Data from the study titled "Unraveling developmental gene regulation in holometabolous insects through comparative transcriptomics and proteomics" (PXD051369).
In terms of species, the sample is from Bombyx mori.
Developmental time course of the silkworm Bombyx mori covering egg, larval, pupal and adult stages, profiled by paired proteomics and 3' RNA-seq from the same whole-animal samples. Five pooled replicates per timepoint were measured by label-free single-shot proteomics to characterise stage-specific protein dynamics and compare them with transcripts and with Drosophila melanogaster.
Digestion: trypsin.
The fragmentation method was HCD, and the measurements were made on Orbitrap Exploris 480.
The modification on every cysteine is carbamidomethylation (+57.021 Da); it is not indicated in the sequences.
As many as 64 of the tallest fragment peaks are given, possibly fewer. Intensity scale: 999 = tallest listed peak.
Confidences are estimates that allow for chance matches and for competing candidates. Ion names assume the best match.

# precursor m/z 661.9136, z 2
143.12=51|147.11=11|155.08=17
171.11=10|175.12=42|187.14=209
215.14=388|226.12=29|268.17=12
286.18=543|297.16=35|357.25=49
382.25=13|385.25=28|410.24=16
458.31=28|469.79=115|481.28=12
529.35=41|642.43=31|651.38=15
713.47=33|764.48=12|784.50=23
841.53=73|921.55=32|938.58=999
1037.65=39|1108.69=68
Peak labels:
m/z 175.12: y1
m/z 458.31: y4
m/z 529.35: y5
m/z 642.43: y6
m/z 713.47: y7
m/z 784.50: y8
m/z 841.53: y9
m/z 938.58: y10
m/z 469.79: y10^2
m/z 1037.65: y11
m/z 1108.69: y12
m/z 215.14: b2
m/z 286.18: b3
m/z 385.25: b4
m/z 921.55: y10-NH3
m/z 268.17: b3-H2O
m/z 187.14: a2
m/z 357.25: a4
m/z 143.12: int(AV-CO)
m/z 155.08: int(PG)
m/z 171.11: int(AV)
m/z 226.12: int(PGA)
m/z 297.16: int(PGAA)
m/z 410.24: int(PGAAL)
m/z 481.28: int(PGAALA)
Proposed sequence: TLAVPGAALAGLLR
Estimated confidence: very strong
Molecular formula: C60H107N17O16; Explained intensity: 98%; Bond coverage: 10 of 13; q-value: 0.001; From protein: Ribosomal RNA processing protein 1 homolog (A0A8R1WK42); Protein positions: 316-329; Protein's organism: Bombyx mori; Measured neutral mass: 1321.813 Da